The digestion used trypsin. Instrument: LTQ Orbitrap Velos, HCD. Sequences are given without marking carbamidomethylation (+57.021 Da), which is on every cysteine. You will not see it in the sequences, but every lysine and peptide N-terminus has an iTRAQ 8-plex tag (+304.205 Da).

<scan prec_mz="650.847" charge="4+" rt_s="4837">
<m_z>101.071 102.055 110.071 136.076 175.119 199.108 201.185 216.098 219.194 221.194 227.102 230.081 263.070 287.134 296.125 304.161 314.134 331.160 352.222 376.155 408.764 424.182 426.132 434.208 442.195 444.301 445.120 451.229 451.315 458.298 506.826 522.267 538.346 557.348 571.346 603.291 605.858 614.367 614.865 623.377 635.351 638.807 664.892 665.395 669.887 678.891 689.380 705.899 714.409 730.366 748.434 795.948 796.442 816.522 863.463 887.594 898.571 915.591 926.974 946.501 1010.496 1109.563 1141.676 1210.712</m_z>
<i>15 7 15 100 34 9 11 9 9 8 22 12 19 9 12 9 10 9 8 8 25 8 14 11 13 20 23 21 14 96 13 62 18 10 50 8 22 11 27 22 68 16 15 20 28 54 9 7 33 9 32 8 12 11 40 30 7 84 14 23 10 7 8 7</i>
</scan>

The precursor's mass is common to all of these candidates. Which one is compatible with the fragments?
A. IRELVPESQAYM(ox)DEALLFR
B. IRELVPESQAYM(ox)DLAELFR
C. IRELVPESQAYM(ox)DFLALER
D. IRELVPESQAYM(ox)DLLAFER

Pick D, IRELVPESQAYM(ox)DLLAFER. Matched fragment ions of the b and y series: 18 for A, 19 for B, 19 for C and 21 for D.

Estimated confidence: 0.99
Interpreted peaks: immonium Q 101.071, immonium E 102.055, immonium Y 136.076, y1 175.119, internal PE-CO 199.108, internal SQ 216.098, internal PE 227.102, internal M(ox)D 263.070, y2-NH3 287.134, internal PES-H2O 296.125, y2 304.161, internal PES 314.134, b3++ 352.222, internal M(ox)DL 376.155, b4++ 408.764, internal YM(ox)D 426.132, internal PESQ 442.195, y3 451.229, b5++ 458.298, b6++ 506.826, y4 522.267, b7++ 571.346, b8-H2O++ 605.858, b8++ 614.865, y5 635.351, b9-H2O++ 669.887, b9++ 678.891, b10-NH3++ 705.899, b10++ 714.409, y6 748.434, b11++ 795.948, b11++ isotope 796.442, b4 816.522, y7 863.463, a5 887.594, b5-NH3 898.571, b5 915.591, b13++ 926.974, y8-CH4SO 946.501, y8 1010.496, y9-CH4SO 1109.563, b7 1141.676, b8-H2O 1210.712